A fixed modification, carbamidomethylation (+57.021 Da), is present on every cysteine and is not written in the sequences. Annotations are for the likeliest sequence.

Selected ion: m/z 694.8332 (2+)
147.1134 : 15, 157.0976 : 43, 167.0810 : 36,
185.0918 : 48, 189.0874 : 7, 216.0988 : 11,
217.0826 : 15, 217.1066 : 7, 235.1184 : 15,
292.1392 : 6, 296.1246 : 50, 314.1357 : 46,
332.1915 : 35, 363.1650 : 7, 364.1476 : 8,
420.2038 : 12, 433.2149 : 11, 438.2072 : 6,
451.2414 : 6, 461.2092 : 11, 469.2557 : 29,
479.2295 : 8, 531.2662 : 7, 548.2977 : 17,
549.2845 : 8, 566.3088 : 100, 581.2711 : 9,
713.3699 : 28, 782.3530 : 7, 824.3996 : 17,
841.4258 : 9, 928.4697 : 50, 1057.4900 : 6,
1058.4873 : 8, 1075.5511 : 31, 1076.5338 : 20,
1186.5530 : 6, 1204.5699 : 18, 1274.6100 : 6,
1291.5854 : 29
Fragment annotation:
147.1134  y1 +K
332.1915  y3 +GQ
469.2557  y4 +H
566.3088  y5 +P
713.3699  y6 +F
841.4258  y7 +Q
928.4697  y8 +S
1075.5511  y9 +F
1204.5699  y10 +E
1291.5854  y11 +S
185.0918  b2 +PS
314.1357  b3 +E
461.2092  b4 +F
1057.4900  b9
451.2414  y4-18
549.2845  y5-17
824.3996  y7-17
1058.4873  y9-17
1186.5530  y10-18
167.0810  b2-18
296.1246  b3-18
157.0976  a2
189.0874  SE-28 internal
216.0988  SQ internal
217.0826  SE internal
235.1184  PH internal
292.1392  PHG internal
363.1650  FSQ internal
420.2038  PHGQ internal
Interpretation: PSEFSQFPHGQK
How sure: 0.99
Chemical formula: C63H89N17O19
Calculated mass: 1387.6521 Da
Cleavages seen: 10 of 11
From protein: Semenogelin-1 (SEMG1, P04279)
Location: 33-44
Neutral mass: 1387.652 Da
Order taken from the database: G10-Q11

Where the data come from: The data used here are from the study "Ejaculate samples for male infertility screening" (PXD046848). The analysed material came from Homo sapiens. Sample conditions: material: whole ejaculate; clinical group: healthy normozoospermic fertile. Peptides were produced with trypsin as the protease. Acquired on Q Exactive HF.